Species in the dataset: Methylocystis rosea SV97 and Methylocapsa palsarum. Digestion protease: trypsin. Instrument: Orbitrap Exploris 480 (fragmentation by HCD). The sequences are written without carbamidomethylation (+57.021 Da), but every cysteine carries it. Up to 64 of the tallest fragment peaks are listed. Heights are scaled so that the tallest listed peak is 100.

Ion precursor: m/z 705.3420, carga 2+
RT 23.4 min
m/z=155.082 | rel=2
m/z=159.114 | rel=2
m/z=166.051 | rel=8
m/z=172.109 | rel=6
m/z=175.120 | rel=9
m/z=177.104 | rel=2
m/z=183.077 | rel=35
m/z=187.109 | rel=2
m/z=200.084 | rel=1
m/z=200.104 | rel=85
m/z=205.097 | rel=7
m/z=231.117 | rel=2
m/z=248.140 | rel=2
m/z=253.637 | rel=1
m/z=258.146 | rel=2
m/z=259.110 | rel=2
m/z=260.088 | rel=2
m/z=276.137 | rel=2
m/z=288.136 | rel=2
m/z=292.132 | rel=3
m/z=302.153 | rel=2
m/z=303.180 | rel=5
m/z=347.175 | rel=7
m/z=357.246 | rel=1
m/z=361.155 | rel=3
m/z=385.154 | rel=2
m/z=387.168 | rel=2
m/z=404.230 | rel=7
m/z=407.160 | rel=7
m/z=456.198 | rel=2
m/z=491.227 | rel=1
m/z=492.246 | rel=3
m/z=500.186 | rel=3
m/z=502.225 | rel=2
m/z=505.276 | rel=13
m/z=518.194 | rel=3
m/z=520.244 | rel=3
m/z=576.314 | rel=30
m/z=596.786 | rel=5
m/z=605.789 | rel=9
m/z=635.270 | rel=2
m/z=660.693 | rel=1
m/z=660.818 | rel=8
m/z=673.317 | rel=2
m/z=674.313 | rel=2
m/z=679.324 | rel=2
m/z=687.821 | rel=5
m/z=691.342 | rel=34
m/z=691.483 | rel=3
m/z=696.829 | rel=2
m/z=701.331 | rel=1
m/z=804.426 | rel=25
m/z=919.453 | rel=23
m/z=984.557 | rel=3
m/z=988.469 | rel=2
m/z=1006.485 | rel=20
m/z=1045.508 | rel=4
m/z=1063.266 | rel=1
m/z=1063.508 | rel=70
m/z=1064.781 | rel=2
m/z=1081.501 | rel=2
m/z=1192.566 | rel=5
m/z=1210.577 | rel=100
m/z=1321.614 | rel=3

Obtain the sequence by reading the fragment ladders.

Precursor m/z = 705.3420, charge = 2+, neutral mass = 1408.669 Da.

y ladder, starting at 19.018 for water plus a proton, read from the C-terminus:
y1 175.120: +156.102 = R
y2 303.180: +128.060 = Q
y3 404.230: +101.050 = T
y4 505.276: +101.046 = T
y5 576.314: +71.038 = A
y6 691.342: +115.028 = D
y7 804.426: +113.084 = L/I
y8 919.453: +115.027 = D
y9 1006.485: +87.032 = S
y10 1063.508: +57.023 = G
y11 1210.577: +147.069 = F
Delta (MH+ - last y): 199.10 = tentatively A + Q, order unknown

b ions, from the N-terminus, starting at a proton (1.007):
b2 200.104: +199.097 = tentatively A + Q, order unknown
b3 347.175: +147.071 = F
b5 491.227: +144.052 = tentatively G + S, order unknown

Sequence with mass gaps: [199.097 Da]FGSDLDATTQR. I and L are not distinguished.

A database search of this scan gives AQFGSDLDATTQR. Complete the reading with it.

AQ accounts for the 199.097 gap (calc. 199.096).
Peptide mass: 1408.658 Da (calculated).

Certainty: high
Matched peaks:
a2	172.109
y1	175.120
int. FG-CO	177.104
b2-NH3	183.077
b2	200.104
int. FG	205.097
int. QF-CO	248.140
int. GSD	260.088
int. QF	276.137
int. FGS	292.132
y2	303.180
b3	347.175
b4-NH3	387.168
y3	404.230
int. FGSD	407.160
b5	491.227
y4	505.276
y5	576.314
y11-H2O++	596.786
y11++	605.789
y12-H2O++	660.818
y6-NH3	674.313
y6	691.342
prec-NH3++	696.829
b7-H2O	701.331
y7	804.426
y8	919.453
y9-H2O	988.469
y9	1006.485
y10	1063.508
y11-H2O	1192.566
y11	1210.577
y12-NH3	1321.614